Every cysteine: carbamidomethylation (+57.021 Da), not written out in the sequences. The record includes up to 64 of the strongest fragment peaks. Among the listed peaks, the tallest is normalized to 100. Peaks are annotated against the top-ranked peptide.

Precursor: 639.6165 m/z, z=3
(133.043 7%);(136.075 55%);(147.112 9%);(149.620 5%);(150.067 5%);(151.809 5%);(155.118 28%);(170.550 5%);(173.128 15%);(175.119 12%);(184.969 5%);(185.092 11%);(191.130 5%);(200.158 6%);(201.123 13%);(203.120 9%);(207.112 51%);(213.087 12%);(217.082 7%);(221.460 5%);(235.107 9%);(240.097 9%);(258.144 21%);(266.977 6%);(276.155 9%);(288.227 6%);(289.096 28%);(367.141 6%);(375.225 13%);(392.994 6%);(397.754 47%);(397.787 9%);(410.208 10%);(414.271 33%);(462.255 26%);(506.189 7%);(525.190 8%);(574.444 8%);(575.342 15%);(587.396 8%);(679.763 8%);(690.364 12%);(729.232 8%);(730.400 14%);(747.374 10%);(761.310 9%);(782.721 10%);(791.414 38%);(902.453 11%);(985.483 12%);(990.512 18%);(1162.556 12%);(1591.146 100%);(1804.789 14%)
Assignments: 147.112 = y_1; 276.155 = y_2; 375.225 = y_3; 462.255 = y_4; 575.342 = y_5; 690.364 = y_6; 791.414 = y_7; 990.512 = y_9; 235.107 = b_2; 258.144 = y_2-H2O; 902.453 = y_8-NH3; 207.112 = a_2; 367.141 = a_3; 133.043 = immonium C(cam); 136.075 = immonium Y
Matches:
  AYCQM[Oxidation]EQAQTDLSVEK: confident
Mods: oxidation on M5; Explained intensity: 36%; Measured neutral mass: 1915.828 Da; Order taken from the database: A1-Y2, C3-Q7, A8-Q9

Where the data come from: The analysed material came from Schistosoma mansoni. Recorded for this sample: material: esophageal fragment of adult worm; time: adult, 45 days after mouse infection. Digestion enzyme: trypsin. Recorded on Q Exactive HF.